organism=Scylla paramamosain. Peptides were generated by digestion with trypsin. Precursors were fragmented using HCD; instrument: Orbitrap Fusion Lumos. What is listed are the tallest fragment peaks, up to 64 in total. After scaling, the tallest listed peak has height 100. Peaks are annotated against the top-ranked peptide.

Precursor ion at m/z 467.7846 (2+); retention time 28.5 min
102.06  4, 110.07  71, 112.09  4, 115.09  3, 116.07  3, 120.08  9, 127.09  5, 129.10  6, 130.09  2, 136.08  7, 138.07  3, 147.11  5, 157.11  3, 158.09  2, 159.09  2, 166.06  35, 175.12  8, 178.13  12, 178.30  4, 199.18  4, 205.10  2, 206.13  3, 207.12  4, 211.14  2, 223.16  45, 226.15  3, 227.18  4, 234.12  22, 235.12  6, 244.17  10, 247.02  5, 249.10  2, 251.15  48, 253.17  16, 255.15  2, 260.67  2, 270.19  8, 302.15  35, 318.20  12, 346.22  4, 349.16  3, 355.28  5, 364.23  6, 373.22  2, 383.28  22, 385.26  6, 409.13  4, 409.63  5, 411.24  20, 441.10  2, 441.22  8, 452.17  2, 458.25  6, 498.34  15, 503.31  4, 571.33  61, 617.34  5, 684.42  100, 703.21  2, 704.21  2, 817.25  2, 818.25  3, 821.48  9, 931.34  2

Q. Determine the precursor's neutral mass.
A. 933.555 Da, the result of (m/z minus 1.00728) times 2.

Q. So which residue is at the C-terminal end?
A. W, that is, tryptophan.

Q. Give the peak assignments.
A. 205.10 y_1; 302.15 y_2; 458.25 y_3; 571.33 y_4; 684.42 y_5; 821.48 y_6; 411.24 y_6++; 251.15 b_2; 364.23 b_3; 441.22 y_3-NH3; 346.22 b_3-H2O; 223.16 a_2; 199.18 internal IL-CO; 227.18 internal IL; 270.19 internal LR; 383.28 internal ILR; 110.07 imm(H); 112.09 imm(R-NH3); 159.09 imm(W)

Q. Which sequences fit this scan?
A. IHILRPW - 99%

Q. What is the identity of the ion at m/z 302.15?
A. At m/z 302.15: y_2, corresponding to the last 2 residues (PW), charge 1+.

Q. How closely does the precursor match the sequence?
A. Theoretical m/z 467.7847; mass error -0.2 ppm.

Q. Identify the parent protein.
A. Basement membrane-specific heparan sulfate proteoglycan core protein-like (O3P69_003489, A0AAW0UHW4), residues 94 to 100.

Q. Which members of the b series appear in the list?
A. b2 and b3.